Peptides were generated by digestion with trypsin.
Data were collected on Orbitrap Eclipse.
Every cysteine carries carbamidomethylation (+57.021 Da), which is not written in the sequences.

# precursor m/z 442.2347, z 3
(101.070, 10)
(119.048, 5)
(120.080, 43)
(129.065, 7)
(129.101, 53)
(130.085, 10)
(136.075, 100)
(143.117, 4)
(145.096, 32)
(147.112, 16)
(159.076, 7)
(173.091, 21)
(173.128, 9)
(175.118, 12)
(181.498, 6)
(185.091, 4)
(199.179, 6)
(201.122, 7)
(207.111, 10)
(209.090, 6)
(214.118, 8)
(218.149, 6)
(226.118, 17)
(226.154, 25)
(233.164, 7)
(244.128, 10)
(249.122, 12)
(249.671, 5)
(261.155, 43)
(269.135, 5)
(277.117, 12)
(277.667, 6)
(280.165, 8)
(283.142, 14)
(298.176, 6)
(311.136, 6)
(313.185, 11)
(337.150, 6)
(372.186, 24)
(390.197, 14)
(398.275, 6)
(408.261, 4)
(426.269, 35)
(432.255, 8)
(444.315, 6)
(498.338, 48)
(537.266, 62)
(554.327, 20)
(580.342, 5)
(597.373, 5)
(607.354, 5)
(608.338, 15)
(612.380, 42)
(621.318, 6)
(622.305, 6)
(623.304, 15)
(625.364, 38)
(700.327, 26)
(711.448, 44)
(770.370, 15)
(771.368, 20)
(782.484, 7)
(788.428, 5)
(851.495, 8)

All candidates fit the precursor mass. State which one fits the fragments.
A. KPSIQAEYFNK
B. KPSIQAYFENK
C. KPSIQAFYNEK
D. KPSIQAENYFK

KPSIQAYFENK (B). b and y ions matched: 10 for A, 14 for B, 10 for C and 9 for D.

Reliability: 0.99
Ion assignments: immonium Q (101.070) | immonium F (120.080) | y1-H2O (129.101) | y1-NH3 (130.085) | immonium Y (136.075) | y1 (147.112) | int SI-CO (173.128) | int PS (185.091) | int SI (201.122) | b2 (226.154) | y2-NH3 (244.128) | int FE-CO (249.122) | y2 (261.155) | y4^2+ (269.135) | int FE (277.117) | b5^2+ (277.667) | int PSI-H2O (280.165) | int YF-CO (283.142) | int PSI (298.176) | int YF (311.136) | b3 (313.185) | y3-H2O (372.186) | y3 (390.197) | a4 (398.275) | b4-H2O (408.261) | b4 (426.269) | y4 (537.266) | b5 (554.327) | a6 (597.373) | b6-H2O (607.354) | b6-NH3 (608.338) | b6 (625.364) | y5 (700.327) | y6 (771.368) | b7 (788.428)